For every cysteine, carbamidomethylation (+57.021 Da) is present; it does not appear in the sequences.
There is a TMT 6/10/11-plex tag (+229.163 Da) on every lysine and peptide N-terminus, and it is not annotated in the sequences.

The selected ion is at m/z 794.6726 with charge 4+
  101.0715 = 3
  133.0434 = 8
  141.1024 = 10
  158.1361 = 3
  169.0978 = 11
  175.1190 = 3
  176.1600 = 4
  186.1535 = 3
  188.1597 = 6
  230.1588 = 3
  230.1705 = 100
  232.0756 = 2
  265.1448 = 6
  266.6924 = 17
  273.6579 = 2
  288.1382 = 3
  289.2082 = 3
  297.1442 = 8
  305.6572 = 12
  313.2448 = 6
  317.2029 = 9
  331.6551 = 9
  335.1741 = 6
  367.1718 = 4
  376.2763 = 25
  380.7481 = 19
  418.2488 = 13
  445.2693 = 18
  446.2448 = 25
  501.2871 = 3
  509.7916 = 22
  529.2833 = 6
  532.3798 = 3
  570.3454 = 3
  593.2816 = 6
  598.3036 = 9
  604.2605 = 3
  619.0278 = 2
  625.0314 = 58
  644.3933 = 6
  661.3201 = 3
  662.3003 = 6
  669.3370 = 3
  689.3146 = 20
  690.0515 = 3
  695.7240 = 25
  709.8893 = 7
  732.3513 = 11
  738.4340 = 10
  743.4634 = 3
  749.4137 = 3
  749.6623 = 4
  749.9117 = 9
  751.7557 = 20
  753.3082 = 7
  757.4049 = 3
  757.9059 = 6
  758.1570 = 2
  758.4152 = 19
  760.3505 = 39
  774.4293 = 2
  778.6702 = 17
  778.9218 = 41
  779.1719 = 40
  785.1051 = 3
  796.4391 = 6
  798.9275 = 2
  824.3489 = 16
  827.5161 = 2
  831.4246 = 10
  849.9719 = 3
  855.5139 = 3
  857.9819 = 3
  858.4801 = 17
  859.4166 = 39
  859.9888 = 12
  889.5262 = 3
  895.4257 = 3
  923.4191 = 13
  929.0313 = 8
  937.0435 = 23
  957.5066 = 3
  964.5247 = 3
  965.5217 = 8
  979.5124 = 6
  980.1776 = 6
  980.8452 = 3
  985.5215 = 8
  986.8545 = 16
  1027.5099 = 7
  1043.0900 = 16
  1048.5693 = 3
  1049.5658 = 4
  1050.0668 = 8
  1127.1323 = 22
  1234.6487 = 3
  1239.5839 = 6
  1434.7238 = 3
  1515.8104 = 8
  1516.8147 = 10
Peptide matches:
1) SEM(+15.99)CAVPAPDKPALSEEEVERK, probability 0.99
Matched intensity: 71% | Bond coverage: 16 of 21 | Protein match: Eukaryotic translation initiation factor 4 gamma 3 (Eif4g3, Q80XI3)
Ion assignments:
230.1705  whole tag
625.0314  y12+++
778.9218  parent-CH4SO++++ iso1
779.1719  parent-CH4SO++++ iso2
760.3505  b5-CH4SO
859.4166  b6-CH4SO
376.2763  y1
695.7240  y14+++
446.2448  b2
937.0435  y12++
509.7916  y6++
1127.1323  y16++
751.7557  y16+++
689.3146  b4-CH4SO
380.7481  y4++
758.4152  y11++
445.2693  y5++
266.6924  y2++
778.6702  parent-CH4SO++++
824.3489  b5
1043.0900  y14++
418.2488  a2
923.4191  b6
1516.8147  y11 iso1
738.4340  int(PAPDK)
317.2029  b1
1515.8104  y11
133.0434  immonium C(cam)
753.3082  b4
709.8893  y10++
1027.5099  b8-CH4SO
529.2833  b3-CH4SO
1239.5839  b10-CH4SO
593.2816  b3
644.3933  y3-NH3
749.4137  y11-H2O++
289.2082  a1
889.5262  y5
532.3798  y2
1234.6487  y8
570.3454  int(PDK)
895.4257  a6
743.4634  y4-NH3

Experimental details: The analysed material came from Mus musculus. Recorded for this sample: strain: C57BL/6 background; material: tibialis anterior muscle; health: mixed: healthy and Duchenne muscular dystrophy models; time: 80 weeks of age; multiplexed genotypes: wild type, mdx, mdx52 (3 mice each); fraction: IEF fraction 44. The protease used was trypsin. Measured on Q Exactive (HCD).